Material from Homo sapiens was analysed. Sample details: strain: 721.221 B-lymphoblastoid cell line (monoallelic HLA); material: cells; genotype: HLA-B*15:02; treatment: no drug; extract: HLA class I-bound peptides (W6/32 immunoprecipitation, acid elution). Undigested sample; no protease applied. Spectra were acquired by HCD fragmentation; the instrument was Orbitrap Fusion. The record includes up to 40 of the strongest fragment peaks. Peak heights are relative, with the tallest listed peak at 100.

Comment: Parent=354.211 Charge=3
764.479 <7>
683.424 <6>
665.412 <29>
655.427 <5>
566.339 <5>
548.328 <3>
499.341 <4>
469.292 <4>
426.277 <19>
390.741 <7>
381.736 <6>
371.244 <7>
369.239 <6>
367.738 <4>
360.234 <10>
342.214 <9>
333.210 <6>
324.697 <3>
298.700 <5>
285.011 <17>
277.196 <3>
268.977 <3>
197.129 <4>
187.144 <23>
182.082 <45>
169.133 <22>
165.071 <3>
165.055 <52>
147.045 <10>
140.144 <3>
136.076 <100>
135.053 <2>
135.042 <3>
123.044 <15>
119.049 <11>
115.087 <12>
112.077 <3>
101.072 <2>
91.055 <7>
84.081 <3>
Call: TLRKPSPVY (almost certain)
Mods: none | Chemical formula: C49H81N13O13 | Theoretical neutral mass: 1059.6077 Da | Matched intensity: 54% | Organism: Homo sapiens | Stretches of unproven order: T1-R3
Peak labels: 84.081 = Imm-K-NH3; 136.076 = Imm-Y; 182.082 = y1; 187.144 = a2; 197.129 = b2-H2O; 298.700 = b5(2+); 333.210 = b6-H2O(2+); 342.214 = b6(2+); 371.244 = b3; 381.736 = b7-H2O(2+); 390.741 = b7(2+); 469.292 = internal RKPS; 499.341 = b4; 655.427 = a6; 665.412 = b6-H2O; 683.424 = b6